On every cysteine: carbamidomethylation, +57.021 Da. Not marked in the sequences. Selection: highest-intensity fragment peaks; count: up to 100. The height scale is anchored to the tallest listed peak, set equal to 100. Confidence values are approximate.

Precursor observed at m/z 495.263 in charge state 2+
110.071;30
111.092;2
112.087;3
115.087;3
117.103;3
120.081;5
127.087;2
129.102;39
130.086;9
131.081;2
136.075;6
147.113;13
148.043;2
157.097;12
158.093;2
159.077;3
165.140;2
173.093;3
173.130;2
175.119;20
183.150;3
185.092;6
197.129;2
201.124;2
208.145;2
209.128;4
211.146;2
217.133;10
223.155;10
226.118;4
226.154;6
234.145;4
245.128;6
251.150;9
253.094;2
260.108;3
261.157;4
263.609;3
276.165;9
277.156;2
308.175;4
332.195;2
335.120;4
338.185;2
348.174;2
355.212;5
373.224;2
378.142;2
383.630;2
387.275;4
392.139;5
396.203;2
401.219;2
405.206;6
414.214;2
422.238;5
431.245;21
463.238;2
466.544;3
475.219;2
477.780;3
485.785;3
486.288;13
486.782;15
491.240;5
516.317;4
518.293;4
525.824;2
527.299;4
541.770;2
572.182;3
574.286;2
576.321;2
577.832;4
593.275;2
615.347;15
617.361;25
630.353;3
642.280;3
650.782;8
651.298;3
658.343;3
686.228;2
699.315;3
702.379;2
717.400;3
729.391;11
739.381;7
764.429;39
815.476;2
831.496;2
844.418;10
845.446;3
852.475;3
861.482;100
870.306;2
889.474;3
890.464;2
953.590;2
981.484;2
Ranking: {"HLYLMANK": "99%"}
Theoretical neutral mass: 988.5164 Da; Intensity explained: 22%; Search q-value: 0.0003; Protein's organism: Mus musculus; Observed mass: 988.511 Da
Fragment matches: 110.071 immonium H, 129.102 y1-H2O+, 130.086 y1-NH3+, 136.075 immonium Y, 147.113 y1+, 223.155 a2+, 251.150 b2+, 261.157 y2+, 332.195 y3+, 396.203 b3-H2O+, 414.214 b3+, 463.238 y4+, 527.299 b4+, 576.321 y5+, 658.343 b5+, 739.381 y6+, 852.475 y7+

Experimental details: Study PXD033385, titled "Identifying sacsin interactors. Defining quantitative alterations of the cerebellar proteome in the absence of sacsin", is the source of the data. Organisms in this study: Homo sapiens and Mus musculus. Experimental condition: strain: C57BL/6; material: cerebellum; genotype: wild type; extract: whole tissue lysate (8 M urea); method: Orbitrap Exploris 480. Protease: trypsin. Ions fragmented via HCD.